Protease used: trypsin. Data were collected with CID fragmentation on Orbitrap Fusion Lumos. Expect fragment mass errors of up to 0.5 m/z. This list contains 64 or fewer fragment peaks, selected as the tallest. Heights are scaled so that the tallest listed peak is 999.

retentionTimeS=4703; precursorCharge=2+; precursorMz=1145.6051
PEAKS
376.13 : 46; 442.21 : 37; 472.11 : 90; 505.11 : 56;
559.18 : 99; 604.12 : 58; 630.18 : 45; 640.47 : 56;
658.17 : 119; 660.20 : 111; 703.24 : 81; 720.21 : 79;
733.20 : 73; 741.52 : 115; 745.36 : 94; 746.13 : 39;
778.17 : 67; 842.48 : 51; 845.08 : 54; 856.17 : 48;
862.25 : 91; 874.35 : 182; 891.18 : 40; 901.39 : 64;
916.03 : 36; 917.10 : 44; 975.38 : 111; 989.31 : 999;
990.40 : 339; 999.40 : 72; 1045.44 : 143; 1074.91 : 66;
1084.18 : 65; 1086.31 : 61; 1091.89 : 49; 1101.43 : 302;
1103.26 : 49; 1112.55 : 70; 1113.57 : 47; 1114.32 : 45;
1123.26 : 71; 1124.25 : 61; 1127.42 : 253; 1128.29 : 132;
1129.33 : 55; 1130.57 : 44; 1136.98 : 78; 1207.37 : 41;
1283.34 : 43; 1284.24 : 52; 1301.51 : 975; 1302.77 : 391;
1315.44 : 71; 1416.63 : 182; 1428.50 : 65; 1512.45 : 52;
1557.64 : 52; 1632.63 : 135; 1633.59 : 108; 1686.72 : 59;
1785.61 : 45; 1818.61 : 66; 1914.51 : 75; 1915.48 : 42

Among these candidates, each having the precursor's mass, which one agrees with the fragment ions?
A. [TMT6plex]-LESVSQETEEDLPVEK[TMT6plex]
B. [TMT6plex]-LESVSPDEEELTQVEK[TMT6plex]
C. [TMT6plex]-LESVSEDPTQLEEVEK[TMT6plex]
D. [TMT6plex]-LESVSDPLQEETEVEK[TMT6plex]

Best fit: C
Matched fragment ions of the b and y series: 13 for A, 14 for B, 24 for C and 14 for D.

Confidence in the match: near certain
Fragment ions: {"989.31": "b7", "1301.51": "y9", "990.40": "b7 M+1", "1416.63": "y10", "874.35": "b6", "1632.63": "y12", "658.17": "b4", "975.38": "y6", "1633.59": "y12 M+1", "559.18": "b3", "745.36": "b5", "862.25": "y5", "472.11": "b2", "733.20": "y4", "1315.44": "b10", "1818.61": "y14", "1428.50": "b11", "1086.31": "b8", "1686.72": "b13", "604.12": "y3", "505.11": "y2", "1557.64": "b12", "856.17": "b6-H2O", "376.13": "y1", "630.18": "a4", "1785.61": "b14"}